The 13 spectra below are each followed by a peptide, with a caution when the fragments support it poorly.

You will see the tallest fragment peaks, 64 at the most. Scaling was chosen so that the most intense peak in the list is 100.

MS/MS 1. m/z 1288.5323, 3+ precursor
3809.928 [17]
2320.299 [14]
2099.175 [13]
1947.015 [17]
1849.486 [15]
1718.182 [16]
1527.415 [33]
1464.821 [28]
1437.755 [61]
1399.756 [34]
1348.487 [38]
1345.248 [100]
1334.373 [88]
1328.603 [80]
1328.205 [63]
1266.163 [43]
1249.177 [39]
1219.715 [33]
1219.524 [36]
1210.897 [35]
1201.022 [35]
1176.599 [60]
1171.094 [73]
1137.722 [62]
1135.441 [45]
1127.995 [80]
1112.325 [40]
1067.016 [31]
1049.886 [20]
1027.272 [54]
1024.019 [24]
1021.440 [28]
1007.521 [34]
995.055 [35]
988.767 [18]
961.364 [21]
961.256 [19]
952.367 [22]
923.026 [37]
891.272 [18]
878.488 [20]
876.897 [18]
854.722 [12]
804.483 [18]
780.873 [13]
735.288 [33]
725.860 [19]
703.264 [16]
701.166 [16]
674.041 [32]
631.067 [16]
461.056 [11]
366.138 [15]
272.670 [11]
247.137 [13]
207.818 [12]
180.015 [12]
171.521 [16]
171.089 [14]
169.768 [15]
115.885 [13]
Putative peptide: no reliable match

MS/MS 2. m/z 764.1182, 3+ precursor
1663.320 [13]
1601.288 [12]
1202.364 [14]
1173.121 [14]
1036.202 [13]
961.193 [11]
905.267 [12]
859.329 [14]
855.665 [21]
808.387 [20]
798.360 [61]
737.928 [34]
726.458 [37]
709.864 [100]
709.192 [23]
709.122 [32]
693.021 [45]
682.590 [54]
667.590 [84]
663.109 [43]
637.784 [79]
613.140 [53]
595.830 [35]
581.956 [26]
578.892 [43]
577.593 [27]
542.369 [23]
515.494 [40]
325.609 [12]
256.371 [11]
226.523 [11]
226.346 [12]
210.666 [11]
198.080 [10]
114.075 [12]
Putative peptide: unassigned

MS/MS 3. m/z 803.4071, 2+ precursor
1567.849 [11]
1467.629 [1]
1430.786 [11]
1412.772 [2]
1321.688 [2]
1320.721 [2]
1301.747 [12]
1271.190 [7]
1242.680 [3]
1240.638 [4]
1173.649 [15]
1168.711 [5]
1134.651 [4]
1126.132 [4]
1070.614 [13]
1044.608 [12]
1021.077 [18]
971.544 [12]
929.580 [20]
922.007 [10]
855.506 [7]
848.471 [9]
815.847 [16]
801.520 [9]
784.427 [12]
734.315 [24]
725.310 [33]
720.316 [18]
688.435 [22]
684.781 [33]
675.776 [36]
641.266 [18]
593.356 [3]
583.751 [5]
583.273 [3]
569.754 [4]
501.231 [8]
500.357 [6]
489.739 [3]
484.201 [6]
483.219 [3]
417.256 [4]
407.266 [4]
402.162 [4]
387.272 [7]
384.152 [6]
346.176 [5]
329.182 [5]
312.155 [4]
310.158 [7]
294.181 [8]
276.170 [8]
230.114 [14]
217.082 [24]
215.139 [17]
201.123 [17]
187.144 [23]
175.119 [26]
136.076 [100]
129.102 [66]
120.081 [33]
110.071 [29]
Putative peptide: not identified

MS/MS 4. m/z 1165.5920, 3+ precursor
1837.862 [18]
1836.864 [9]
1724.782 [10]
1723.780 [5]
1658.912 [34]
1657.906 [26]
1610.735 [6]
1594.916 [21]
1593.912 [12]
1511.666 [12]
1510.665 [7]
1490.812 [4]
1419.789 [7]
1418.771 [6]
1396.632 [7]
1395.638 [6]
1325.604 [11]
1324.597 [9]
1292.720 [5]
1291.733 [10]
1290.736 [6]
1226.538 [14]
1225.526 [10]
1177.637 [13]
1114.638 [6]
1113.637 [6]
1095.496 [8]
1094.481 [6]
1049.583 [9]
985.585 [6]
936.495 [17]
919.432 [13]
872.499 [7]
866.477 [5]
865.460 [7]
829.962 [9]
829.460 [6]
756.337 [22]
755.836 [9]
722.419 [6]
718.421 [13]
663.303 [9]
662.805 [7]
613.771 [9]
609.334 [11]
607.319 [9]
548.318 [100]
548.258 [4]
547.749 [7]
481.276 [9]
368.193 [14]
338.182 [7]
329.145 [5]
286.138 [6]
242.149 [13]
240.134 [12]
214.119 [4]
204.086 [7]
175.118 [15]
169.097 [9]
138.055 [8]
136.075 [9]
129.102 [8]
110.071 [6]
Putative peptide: unassigned

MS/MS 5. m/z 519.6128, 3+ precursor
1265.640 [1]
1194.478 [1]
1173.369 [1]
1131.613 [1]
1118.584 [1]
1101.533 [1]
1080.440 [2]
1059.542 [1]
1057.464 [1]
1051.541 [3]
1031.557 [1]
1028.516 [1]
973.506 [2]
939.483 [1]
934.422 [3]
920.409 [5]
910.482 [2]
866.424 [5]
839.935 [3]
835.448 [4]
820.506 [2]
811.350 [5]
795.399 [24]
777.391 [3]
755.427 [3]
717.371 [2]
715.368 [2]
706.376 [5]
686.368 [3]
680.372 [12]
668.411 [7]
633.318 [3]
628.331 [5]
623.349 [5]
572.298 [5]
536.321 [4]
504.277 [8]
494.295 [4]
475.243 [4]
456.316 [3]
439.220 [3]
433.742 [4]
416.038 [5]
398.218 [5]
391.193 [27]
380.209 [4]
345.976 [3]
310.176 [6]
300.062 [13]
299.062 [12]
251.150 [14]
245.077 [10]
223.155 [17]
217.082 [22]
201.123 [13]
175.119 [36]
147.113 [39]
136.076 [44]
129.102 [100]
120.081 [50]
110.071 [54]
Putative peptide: unidentified

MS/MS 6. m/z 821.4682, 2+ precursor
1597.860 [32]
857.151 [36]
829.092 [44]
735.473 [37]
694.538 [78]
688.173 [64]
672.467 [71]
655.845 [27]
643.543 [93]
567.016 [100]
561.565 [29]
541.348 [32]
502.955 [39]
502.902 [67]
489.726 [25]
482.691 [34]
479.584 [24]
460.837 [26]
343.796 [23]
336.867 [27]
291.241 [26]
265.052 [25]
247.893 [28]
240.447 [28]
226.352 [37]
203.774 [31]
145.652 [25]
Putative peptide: unidentified

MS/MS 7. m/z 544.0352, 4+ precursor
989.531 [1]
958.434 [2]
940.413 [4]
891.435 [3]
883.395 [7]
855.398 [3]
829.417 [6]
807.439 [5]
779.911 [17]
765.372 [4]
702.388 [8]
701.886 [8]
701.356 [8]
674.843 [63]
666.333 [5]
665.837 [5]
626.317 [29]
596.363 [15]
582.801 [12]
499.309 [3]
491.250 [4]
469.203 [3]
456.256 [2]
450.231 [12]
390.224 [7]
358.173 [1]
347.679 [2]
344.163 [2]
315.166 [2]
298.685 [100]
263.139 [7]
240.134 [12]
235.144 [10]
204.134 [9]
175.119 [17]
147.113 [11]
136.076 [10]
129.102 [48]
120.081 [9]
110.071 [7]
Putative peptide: EKNDKPLPSATARPNTFMR [0.90]
Elemental formula: C93H153N29O29S
Fragment assignments:
imm. F 120.08
y1 175.12
b2-H2O 240.13
b6-H2O^2 347.68
int KND 358.17
y12^3 450.23
b4-H2O 469.20
y10^2 582.80
y11^2 626.32
y12-H2O^2 665.84
y12-NH3^2 666.33
y12^2 674.84
y6 765.37
y14^2 779.91
b7-H2O 807.44

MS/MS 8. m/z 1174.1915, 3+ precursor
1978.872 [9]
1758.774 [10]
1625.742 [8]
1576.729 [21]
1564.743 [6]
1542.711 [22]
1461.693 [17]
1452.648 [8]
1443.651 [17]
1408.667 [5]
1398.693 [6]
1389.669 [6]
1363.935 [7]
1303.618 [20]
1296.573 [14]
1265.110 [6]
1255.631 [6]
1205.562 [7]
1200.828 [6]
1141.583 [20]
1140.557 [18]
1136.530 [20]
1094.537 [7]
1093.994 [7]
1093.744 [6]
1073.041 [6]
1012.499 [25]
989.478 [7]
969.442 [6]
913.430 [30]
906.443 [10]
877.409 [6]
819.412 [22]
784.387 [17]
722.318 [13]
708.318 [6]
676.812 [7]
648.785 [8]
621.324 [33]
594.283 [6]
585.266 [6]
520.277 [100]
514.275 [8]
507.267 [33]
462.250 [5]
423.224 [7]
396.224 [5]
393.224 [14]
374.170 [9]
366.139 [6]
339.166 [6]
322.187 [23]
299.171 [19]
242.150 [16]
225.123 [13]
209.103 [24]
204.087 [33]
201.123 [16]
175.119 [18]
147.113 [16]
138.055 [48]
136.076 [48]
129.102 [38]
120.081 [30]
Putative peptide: unknown

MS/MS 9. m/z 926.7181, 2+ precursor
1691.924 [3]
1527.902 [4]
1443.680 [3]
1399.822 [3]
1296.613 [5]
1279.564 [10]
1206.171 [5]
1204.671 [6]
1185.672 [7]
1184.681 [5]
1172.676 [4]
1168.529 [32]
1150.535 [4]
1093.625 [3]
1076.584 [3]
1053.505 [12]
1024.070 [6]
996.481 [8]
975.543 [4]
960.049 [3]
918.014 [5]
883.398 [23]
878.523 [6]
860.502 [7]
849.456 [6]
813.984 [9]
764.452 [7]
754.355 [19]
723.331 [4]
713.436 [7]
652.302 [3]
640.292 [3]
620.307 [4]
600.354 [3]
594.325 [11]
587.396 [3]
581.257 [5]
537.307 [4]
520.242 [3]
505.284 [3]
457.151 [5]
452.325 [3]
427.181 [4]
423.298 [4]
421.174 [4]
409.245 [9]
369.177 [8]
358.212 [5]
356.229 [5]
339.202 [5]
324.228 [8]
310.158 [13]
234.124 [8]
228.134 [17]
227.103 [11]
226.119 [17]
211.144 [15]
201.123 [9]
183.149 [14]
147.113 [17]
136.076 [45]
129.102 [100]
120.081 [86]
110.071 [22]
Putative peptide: unknown

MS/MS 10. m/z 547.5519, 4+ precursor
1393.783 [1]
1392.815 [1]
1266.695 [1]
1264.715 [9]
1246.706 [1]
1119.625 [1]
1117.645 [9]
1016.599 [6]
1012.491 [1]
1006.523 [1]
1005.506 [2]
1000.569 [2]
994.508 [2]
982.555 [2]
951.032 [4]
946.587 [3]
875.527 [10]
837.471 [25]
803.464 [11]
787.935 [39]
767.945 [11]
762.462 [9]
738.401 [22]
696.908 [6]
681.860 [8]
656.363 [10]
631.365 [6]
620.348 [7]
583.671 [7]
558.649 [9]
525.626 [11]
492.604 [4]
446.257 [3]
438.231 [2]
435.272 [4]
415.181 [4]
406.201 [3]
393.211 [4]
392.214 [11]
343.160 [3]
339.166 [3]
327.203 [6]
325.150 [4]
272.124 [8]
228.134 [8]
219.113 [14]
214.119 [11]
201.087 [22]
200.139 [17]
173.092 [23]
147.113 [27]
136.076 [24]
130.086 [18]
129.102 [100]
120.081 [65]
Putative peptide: ASQNLVVLAREDAGAEKIFR [0.90]
Elemental formula: C95H159N29O30
Fragment assignments:
imm. F 120.08
int NLV 327.20
y3 435.27
y8^2 446.26
y13^3 492.60
y14^3 525.63
y15^3 558.65
y12^2 681.86
y13^2 738.40
y14^2 787.94
y15^2 837.47
y17^2 951.03
y9 1006.52

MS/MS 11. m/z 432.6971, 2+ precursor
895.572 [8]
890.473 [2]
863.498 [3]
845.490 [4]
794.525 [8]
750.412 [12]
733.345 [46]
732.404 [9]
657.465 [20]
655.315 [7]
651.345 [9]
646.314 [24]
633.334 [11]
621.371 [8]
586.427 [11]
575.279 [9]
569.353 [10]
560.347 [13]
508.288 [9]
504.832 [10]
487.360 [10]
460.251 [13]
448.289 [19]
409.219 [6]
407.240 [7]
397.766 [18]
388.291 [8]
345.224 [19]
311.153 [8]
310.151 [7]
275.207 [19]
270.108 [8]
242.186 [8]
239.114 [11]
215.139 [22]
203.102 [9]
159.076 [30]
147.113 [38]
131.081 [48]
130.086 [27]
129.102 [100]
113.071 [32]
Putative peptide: MSADDGIR [0.95]
Elemental formula: C33H57N11O14S
Fragment assignments:
y3 345.22
y4 460.25
y5 575.28
y6 646.31
y7 733.35

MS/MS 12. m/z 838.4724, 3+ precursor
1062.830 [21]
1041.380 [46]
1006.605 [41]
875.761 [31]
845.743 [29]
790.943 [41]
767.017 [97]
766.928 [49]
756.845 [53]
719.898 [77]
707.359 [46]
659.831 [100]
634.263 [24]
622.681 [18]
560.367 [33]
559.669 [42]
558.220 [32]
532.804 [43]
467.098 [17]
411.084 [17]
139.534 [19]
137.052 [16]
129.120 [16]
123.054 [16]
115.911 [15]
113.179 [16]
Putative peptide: no reliable match

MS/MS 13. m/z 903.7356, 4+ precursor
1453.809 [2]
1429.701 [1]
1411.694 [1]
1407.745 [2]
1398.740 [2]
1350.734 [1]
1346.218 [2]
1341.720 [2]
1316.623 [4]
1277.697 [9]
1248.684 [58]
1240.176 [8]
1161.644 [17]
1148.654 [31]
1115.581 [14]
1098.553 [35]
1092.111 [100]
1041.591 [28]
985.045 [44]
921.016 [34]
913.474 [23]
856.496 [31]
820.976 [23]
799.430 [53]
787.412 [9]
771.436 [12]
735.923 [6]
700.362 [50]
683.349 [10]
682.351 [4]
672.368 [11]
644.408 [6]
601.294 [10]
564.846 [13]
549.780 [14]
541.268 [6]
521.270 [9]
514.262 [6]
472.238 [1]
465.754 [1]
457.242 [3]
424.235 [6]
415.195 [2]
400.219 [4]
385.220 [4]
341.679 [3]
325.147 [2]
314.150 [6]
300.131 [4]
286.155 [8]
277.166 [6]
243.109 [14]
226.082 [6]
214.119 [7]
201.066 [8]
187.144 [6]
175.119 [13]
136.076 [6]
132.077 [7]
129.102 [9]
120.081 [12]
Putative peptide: no peptide assigned

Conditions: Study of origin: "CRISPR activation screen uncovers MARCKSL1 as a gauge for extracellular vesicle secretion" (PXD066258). Sampled organism(s): Homo sapiens. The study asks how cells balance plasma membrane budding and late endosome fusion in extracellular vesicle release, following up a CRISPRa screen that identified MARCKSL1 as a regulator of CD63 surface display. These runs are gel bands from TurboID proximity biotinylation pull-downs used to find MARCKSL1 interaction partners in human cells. Enzyme used for proteolysis: trypsin. Note that fragmentation was by HCD.